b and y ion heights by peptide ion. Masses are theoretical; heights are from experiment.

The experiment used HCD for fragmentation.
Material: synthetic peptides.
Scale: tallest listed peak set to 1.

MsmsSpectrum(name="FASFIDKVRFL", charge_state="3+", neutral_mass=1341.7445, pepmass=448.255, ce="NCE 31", x=[132.102,219.113,279.170,306.145,331.721,389.235,435.271,445.777,519.311,534.340,562.827,598.345,662.435,777.462,890.546], y=[0.19,0.24,0.06,0.14,0.12,0.15,0.16,0.28,0.39,0.47,0.85,1.00,0.51,0.89,0.43], annotation=["y1","b2","y2","b3","y5 2+","y6 2+","y3","y7 2+","y8 2+","y4","y9 2+","y10 2+","y5","y6","y7"])

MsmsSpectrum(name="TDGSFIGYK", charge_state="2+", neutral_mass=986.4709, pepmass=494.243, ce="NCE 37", x=[147.113,217.082,310.176,367.198,480.282,627.350,714.382,771.404,886.430], y=[0.41,0.46,0.36,1.00,0.44,0.18,0.11,0.48,0.19], annotation=["y1","b2","y2","y3","y4","y5","y6","y7","y8"])

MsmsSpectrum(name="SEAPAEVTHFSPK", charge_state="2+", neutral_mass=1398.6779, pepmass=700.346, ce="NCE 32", x=[147.113,217.082,244.166,288.119,331.198,385.172,456.209,472.745,478.266,508.264,556.790,585.251,592.309,615.325,716.373,815.441,922.427,944.484,1015.521,1069.495,1112.573,1156.527,1183.611], y=[0.03,0.71,0.19,0.16,0.13,0.02,0.01,0.04,0.08,0.07,1.00,0.01,0.26,0.11,0.23,0.18,0.02,0.23,0.24,0.01,0.43,0.03,0.07], annotation=["y1","b2","y2","b3","y3","b4","b5","y8 2+","y4","y9 2+","y10 2+","b6","y11 2+","y5","y6","y7","b9","y8","y9","b10","y10","b11","y11"])

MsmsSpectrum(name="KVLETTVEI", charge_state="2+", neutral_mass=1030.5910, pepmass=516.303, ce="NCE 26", x=[132.102,228.171,261.145,341.255,360.213,386.234,450.755,470.297,562.308,571.345,672.393,771.461,900.504], y=[0.63,0.03,0.22,0.06,0.03,0.03,0.06,0.09,0.02,0.07,0.33,0.91,1.00], annotation=["y1","b2","y2","b3","y3","b7 2+","b8 2+","b4","y5","b5","b6","b7","b8"])

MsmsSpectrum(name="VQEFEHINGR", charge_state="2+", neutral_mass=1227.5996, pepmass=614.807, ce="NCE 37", x=[175.119,228.134,232.140,298.667,346.183,357.177,363.188,436.722,459.267,501.244,596.326,725.369,770.347,872.437,883.431,1001.480,1129.538], y=[0.19,0.73,0.19,0.30,0.49,0.21,0.07,0.05,0.53,0.09,1.00,0.53,0.06,0.77,0.03,0.96,0.08], annotation=["y1","b2","y2","y5 2+","y3","b3","y6 2+","y7 2+","y4","y8 2+","y5","y6","b6","y7","b7","y8","y9"])

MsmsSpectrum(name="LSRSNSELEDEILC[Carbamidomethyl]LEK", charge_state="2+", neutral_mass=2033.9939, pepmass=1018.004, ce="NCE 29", x=[147.113,276.155,357.224,389.239,549.270,630.789,662.354,687.331,743.873,774.374,775.438,823.888,880.430,887.458,904.481,944.951,1016.501,1019.508,1131.528,1260.570,1261.634,1373.654,1486.738,1646.769,1759.853,1888.896], y=[0.46,0.45,0.18,0.36,0.88,0.76,0.65,0.54,0.20,0.26,0.30,0.23,0.19,0.28,0.40,0.26,0.25,0.36,1.00,0.96,0.22,0.98,0.90,0.35,0.27,0.48], annotation=["y1","y2","b3","y3","y4","b11 2+","y5","b12 2+","b13 2+","b7","y6","b14 2+","b15 2+","b8","y7","b16 2+","b9","y8","b10","b11","y10","b12","b13","b14","b15","b16"])

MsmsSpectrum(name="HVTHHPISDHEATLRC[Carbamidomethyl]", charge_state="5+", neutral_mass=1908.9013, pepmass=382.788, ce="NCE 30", x=[179.048,237.135,306.654,335.150,338.182,387.856,430.871,443.714,448.234,454.550,475.241,512.752,544.743,549.281,581.281,612.300,620.318,749.361,788.387,1024.496], y=[0.18,0.32,0.31,1.00,0.10,0.20,0.25,0.09,0.56,0.13,0.43,0.45,0.12,0.27,0.16,0.18,0.25,0.11,0.06,0.06], annotation=["y1","b2","b5 2+","y2","b3","b10 3+","b11 3+","y7 2+","y3","b12 3+","b4","b9 2+","y9 2+","y4","b10 2+","b5","y5","y6","b14 2+","b9"])

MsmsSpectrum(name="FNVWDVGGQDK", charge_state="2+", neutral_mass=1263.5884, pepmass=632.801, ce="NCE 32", x=[147.113,262.119,361.187,390.198,447.220,502.246,504.241,547.266,603.310,718.337,904.416,1003.484,1117.527], y=[0.03,1.00,0.14,0.02,0.09,0.12,0.32,0.02,0.30,0.38,0.45,0.18,0.03], annotation=["y1","b2","b3","y3","y4","y9 2+","y5","b4","y6","y7","y8","y9","y10"])

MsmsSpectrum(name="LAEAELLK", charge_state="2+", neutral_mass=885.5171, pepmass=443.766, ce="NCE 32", x=[147.113,185.128,260.197,314.171,373.281,385.208,502.324,514.251,573.361,702.403,773.440], y=[0.05,0.95,1.00,0.35,0.41,0.10,0.13,0.21,0.37,0.67,0.86], annotation=["y1","b2","y2","b3","y3","b4","y4","b5","y5","y6","y7"])

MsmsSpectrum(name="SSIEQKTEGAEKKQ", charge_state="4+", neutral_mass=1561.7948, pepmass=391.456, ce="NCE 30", x=[138.089,147.076,175.071,275.171,330.687,403.266,445.733,463.584,509.780,532.309,573.809,603.346,638.331,660.367,789.410,890.458,1018.553], y=[0.02,1.00,0.16,0.23,0.09,0.14,0.06,0.09,0.16,0.11,0.16,0.04,0.46,0.15,0.09,0.14,0.04], annotation=["y2 2+","y1","b2","y2","y6 2+","y3","y8 2+","y12 3+","y9 2+","y4","y10 2+","y5","y11 2+","y6","y7","y8","y9"])

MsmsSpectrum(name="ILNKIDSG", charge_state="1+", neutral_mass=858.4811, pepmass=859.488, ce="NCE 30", x=[227.175,341.218,469.313,519.277,582.397,633.320,697.424,746.404,784.456], y=[0.33,0.36,0.48,0.30,1.00,0.28,0.42,0.06,0.14], annotation=["b2","b3","b4","y5","b5","y6","b6","y7","b7"])

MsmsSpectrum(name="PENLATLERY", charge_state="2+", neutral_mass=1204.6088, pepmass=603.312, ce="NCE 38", x=[182.081,227.103,338.182,341.146,454.230,467.225,525.267,580.309,681.357,752.394,865.478,979.521,1108.563], y=[0.04,0.76,0.24,0.94,0.10,0.11,0.03,0.18,0.57,1.00,0.34,0.86,0.50], annotation=["y1","b2","y2","b3","b4","y3","b5","y4","y5","y6","y7","y8","y9"])